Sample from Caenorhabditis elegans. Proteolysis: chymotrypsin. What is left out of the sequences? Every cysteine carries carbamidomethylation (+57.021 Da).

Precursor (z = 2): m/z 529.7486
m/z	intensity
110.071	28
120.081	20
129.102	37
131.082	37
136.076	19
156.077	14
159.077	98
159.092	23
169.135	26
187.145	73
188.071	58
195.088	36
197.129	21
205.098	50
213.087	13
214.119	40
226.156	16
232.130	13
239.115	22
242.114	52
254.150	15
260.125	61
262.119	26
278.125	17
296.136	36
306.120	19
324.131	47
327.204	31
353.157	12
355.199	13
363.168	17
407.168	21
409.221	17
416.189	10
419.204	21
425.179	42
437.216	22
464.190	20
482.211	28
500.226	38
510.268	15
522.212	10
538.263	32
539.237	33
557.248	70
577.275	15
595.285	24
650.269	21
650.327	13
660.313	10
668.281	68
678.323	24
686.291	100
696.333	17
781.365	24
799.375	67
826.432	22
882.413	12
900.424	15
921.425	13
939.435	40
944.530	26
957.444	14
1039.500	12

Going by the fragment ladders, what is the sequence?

From precursor m/z 529.7486 and charge 2+, the neutral mass comes to 1057.483 Da.

The y ions, taken from the C-terminus, build up from water plus a proton (19.018):
y1 205.098: +186.080 = W
y2 262.119: +57.021 = G
y3 363.168: +101.049 = T
y4 500.226: +137.058 = H
y5 557.248: +57.022 = G
y6 686.291: +129.043 = E
y7 799.375: +113.084 = L/I
y8 900.424: +101.049 = T
y9 957.444: +57.020 = G
Whole peptide (MH+) minus the last y ion: 101.05 = T

For the b series, read from the N-terminus and start from a proton (1.007):
b2 159.077: +158.070 = maybe A + S, or G + T; order not shown
b3 260.125: +101.048 = T
b ion 696.333: +436.208 = residues left unassigned
MH+ minus water minus the last b ion: 344.15 = residues left unassigned

The matching peptide is TGTLEGHTGW; 1057.483 Da is its calculated mass. The ladders do not distinguish L from I.

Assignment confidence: 99%
Ions assigned: 110.071 immonium H; 131.082 a2; 159.077 b2; 159.092 immonium W; 195.088 internal GH; 205.098 y1; 232.130 a3; 239.115 internal HT; 242.114 b3-18; 260.125 b3; 262.119 y2; 278.125 internal GHT-18; 296.136 internal GHT; 306.120 internal EGH-18; 324.131 internal EGH; 353.157 internal GHTG; 355.199 b4-18; 363.168 y3; 425.179 internal EGHT; 437.216 internal LEGH; 482.211 y4-18; 500.226 y4; 539.237 y5-18; 557.248 y5; 668.281 y6-18; 678.323 b7-18; 686.291 y6; 696.333 b7; 781.365 y7-18; 799.375 y7; 882.413 y8-18; 900.424 y8; 939.435 y9-18; 957.444 y9